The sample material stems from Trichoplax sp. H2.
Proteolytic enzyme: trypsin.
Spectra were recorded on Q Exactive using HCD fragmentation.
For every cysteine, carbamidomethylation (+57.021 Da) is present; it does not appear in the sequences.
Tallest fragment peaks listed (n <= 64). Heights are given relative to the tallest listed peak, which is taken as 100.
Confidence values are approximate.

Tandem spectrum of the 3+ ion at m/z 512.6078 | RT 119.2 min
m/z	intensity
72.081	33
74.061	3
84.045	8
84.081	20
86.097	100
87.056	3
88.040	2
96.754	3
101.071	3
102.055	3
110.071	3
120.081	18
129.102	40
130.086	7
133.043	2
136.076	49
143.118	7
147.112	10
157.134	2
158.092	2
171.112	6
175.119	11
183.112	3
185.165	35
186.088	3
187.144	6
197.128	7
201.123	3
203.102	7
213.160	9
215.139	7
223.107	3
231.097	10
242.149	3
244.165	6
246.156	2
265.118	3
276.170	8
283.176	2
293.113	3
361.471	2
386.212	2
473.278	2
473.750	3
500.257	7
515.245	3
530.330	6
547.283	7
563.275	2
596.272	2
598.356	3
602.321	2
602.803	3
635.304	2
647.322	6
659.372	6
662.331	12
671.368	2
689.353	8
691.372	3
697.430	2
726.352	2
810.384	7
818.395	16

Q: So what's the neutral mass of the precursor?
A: Multiplying (m/z − 1.00728) by 3 gives a neutral mass of 1534.802 Da.

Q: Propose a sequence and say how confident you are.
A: LVTEFKESENIAR (confidence 0.99)

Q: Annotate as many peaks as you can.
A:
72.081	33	imm. V
74.061	3	imm. T
84.045	8	imm. E-H2O
84.081	20	imm. K-NH3
86.097	100	imm. L/I
87.056	3	imm. N
88.040	2	none
96.754	3	none
101.071	3	none
102.055	3	imm. E
110.071	3	none
120.081	18	imm. F
129.102	40	none
130.086	7	none
133.043	2	none
136.076	49	none
143.118	7	none
147.112	10	none
157.134	2	none
158.092	2	y1-NH3
171.112	6	none
175.119	11	y1
183.112	3	internal VT-H2O
185.165	35	a2
186.088	3	none
187.144	6	none
197.128	7	none
201.123	3	internal VT
203.102	7	internal TE-CO
213.160	9	b2
215.139	7	none
223.107	3	none
231.097	10	internal TE
242.149	3	none
244.165	6	none
246.156	2	y2
265.118	3	none
276.170	8	internal FK
283.176	2	none
293.113	3	none
361.471	2	none
386.212	2	none
473.278	2	y4
473.750	3	y8++
500.257	7	none
515.245	3	none
530.330	6	none
547.283	7	y9++
563.275	2	none
596.272	2	none
598.356	3	none
602.321	2	y5
602.803	3	y10-H2O++
635.304	2	none
647.322	6	none
659.372	6	none
662.331	12	y11++
671.368	2	none
689.353	8	y6
691.372	3	none
697.430	2	none
726.352	2	none
810.384	7	none
818.395	16	y7

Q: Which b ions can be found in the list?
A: b2.

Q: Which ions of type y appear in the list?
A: y1, y2, y4, y5, y6, y7, y8, y9 and y11.

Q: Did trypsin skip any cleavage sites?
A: Count: 1. Location: after K6.